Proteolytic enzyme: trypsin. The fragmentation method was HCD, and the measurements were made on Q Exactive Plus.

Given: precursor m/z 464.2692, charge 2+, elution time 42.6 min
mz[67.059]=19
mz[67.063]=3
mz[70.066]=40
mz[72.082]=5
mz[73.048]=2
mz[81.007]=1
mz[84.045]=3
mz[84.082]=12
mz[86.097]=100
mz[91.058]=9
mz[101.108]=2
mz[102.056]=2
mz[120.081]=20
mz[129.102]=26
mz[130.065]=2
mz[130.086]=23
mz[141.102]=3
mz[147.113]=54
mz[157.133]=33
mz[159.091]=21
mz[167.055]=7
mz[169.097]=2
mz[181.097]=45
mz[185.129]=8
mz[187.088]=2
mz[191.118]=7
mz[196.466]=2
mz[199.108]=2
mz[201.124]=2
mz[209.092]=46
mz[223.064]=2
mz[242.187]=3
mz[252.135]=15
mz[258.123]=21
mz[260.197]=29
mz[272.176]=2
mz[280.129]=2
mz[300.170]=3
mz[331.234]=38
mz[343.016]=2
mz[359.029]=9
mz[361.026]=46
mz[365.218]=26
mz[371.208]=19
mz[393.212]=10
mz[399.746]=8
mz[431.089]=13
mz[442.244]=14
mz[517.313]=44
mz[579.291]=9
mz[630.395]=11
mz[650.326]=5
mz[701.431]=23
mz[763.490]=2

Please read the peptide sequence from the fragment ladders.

Converting the precursor at m/z 464.2692 (2+) to neutral mass gives 926.524 Da.

We read the y series from the C-terminus, starting from water plus a proton (19.018):
y1 147.113: +128.095 = K
y2 260.197: +113.084 = L/I
y3 331.234: +71.037 = A
y4 517.313: +186.079 = W
y5 630.395: +113.082 = L/I
y6 701.431: +71.036 = A
Intact peptide (MH+) less the final y ion: 226.10 = tentatively E + P, order unknown

Reading, N- to C-terminus: [226.10]ALWALK (unresolved stretches are given as masses). Read L as L or I.

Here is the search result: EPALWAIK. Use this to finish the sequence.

226.10: EP, 226.095 by calculation
Its calculated mass is 926.523 Da, and the precursor gives 926.524.

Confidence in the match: 99%
Fragment matches: y1+ +K 147.113; y2+ +I 260.197; y3+ +A 331.234; y4+ +W 517.313; y5+ +L 630.395; y6+ +A 701.431; y7++ +P 399.746; y1-H2O+ 129.102; y1-NH3+ 130.086; y2-H2O+ 242.187; b2-H2O+ 209.092; b3-H2O+ 280.129; b4-H2O+ 393.212; b5-H2O+ 579.291; b6-H2O+ 650.326; a1+ 102.056; a2+ 199.108; internal PA-CO 141.102; internal AL-CO 157.133; internal PA 169.097; internal AL 185.129; internal WA 258.123; internal LW-CO 272.176; internal LW 300.170; internal ALW 371.208; internal ALWA 442.244; imm P 70.066; imm E-H2O 84.045; imm K-NH3 84.082; imm L/I 86.097; imm K 101.108; imm W 159.091